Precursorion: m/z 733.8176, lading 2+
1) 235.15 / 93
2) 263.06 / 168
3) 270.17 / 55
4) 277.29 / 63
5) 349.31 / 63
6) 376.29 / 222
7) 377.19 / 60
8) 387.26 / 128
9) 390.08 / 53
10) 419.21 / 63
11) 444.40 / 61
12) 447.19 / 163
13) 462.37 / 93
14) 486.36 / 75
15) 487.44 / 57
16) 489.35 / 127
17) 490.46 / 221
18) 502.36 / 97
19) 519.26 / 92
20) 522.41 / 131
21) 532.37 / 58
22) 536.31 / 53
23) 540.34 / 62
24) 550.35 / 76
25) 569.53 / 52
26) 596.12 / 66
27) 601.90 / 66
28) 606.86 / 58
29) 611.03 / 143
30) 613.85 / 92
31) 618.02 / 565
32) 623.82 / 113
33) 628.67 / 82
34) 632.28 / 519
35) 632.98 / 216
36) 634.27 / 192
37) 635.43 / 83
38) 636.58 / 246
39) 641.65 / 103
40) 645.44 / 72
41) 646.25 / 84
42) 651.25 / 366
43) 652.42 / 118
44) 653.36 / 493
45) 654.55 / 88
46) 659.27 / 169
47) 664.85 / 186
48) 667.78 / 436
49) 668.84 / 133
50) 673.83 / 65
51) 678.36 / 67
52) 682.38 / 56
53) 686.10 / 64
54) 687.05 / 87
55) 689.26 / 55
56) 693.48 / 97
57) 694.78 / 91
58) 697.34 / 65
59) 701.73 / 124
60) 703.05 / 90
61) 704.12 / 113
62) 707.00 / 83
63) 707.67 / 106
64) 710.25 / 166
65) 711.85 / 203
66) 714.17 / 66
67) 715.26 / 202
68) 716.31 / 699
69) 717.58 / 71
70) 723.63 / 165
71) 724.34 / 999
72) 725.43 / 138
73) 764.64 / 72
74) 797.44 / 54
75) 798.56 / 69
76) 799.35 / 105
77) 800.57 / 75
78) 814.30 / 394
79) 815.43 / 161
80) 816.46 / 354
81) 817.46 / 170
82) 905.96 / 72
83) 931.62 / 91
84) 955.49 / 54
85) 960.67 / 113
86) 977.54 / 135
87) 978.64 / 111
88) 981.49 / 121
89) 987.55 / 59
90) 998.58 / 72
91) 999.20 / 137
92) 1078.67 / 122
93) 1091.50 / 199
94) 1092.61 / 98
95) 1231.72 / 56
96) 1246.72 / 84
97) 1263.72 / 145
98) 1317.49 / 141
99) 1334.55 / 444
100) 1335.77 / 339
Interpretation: VYINYYDM(+15.99)NAAN, very strong
PTMs: oxidation on M8; Monoisotopic mass: 1465.6184 Da; Cleavages seen: 7 of 11; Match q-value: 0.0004; Taxon: Homo sapiens; Observed mass: 1465.621 Da; Order not fixed by the main ion series: V1-Y2, M8-A11
Interpreted peaks: a2+ = 235.15 | b2+ = 263.06 | b3+ = 376.29 | b3+ iso1 = 377.19 | a4+ = 462.37 | y5-NH3+ = 519.26 | y5+ = 536.31 | y6-NH3+ = 634.27 | y6+ = 651.25 | y6+ iso1 = 652.42 | b5+ = 653.36 | b5+ iso1 = 654.55 | prec-H2O++ = 724.34 | b6-NH3+ = 799.35 | y7+ = 814.30 | y7+ iso1 = 815.43 | b6+ = 816.46 | b6+ iso1 = 817.46 | y8+ = 977.54 | y9+ = 1091.50 | y9+ iso1 = 1092.61 | b11-NH3+ = 1317.49 | b11+ = 1334.55

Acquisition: Sample: Homo sapiens. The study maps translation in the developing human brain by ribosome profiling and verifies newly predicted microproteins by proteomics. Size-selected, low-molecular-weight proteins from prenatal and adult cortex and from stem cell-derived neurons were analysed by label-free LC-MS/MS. Recorded for this sample: material: neurons. enzyme=trypsin. The mass spectrometer used was LTQ Orbitrap Velos, with CID as the fragmentation method. MS2 resolution: low (0.5 m/z tolerance).